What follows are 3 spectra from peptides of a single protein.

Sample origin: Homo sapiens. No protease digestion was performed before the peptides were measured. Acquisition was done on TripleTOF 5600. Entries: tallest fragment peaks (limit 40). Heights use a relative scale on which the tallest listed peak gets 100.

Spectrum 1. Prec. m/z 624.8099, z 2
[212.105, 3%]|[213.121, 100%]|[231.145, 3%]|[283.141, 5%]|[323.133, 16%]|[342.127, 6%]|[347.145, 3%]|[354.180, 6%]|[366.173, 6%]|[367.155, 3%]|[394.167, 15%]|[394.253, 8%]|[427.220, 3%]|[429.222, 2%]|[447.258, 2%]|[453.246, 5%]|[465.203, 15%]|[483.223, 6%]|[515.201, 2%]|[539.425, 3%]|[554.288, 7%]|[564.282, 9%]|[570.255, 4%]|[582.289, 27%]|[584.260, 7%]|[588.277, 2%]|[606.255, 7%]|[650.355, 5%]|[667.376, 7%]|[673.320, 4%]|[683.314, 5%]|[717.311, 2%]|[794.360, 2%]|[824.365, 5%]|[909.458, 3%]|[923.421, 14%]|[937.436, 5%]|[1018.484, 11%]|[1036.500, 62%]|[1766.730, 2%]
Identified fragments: y2 (213.12), y5 (570.26), b5 (483.22), b6 (582.29), b8 (794.36), b9 (923.42), b10 (1036.50), b3-H2O (323.13), b4-H2O (394.17), b5-H2O (465.20), b6-H2O (564.28), b10-H2O (1018.48), a6 (554.29), int(PN) (212.11), int(PNA) (283.14), int(PDE) (342.13), int(PNAA) (354.18), int(PNAAV) (453.25)
ID: EPNAAVPDEIPP
Confidence: secure

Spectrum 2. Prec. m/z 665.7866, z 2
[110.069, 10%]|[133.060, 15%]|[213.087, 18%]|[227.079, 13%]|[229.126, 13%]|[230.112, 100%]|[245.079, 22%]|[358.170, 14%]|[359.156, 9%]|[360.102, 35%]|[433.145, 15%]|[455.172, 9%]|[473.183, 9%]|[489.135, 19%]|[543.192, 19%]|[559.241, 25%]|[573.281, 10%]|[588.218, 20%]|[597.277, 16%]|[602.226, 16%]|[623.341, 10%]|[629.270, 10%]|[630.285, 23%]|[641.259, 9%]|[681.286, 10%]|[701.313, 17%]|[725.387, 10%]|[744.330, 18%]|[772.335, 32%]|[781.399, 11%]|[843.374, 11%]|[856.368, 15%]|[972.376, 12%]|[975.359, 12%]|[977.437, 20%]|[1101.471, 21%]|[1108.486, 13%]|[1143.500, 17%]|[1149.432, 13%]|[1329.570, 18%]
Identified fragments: y1 (133.06), y2 (230.11), y3 (359.16), y5 (559.24), y6 (630.29), b2 (229.13), b3 (358.17), b4 (473.18), b5 (602.23), b6 (701.31), b7 (772.34), b8 (843.37), b10 (1101.47), y2-NH3 (213.09), b4-H2O (455.17), int(DE) (245.08), int(DED) (360.10)
ID: IDEDEVAAEEPN
Confidence: secure

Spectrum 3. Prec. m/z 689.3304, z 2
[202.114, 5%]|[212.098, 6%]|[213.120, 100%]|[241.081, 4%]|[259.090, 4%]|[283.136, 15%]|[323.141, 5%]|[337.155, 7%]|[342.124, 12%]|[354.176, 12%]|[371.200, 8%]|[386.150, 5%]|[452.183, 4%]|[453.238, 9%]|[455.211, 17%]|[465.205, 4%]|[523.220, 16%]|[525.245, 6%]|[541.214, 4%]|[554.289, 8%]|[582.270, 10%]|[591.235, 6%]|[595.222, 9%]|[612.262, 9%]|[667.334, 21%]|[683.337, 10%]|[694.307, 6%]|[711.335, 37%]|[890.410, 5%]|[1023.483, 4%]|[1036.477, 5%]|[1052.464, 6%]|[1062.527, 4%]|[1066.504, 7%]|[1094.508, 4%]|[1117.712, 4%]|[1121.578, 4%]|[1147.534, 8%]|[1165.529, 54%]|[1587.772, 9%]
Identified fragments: y2 (213.12), y6 (667.33), b2 (259.09), b5 (541.21), b6 (612.26), b7 (711.34), b10 (1052.46), b11 (1165.53), b2-H2O (241.08), b4-H2O (452.18), b5-H2O (523.22), b6-NH3 (595.22), b7-NH3 (694.31), b11-H2O (1147.53), a7 (683.34), int(PN) (212.10), int(PNA) (283.14), int(PDE) (342.12), int(PNAA) (354.18), int(PNAAV) (453.24), int(PDEI) (455.21)
ID: EEPNAAVPDEIPP
Confidence: secure

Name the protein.
Heat shock protein HSP 90-beta (HSP90AB1, P08238).

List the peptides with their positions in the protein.
IDEDEVAAEEPN (690-701), EEPNAAVPDEIPP (698-710), EPNAAVPDEIPP (699-710).

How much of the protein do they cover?
Of the 724 residues in the protein, the peptides cover 21, or 3%.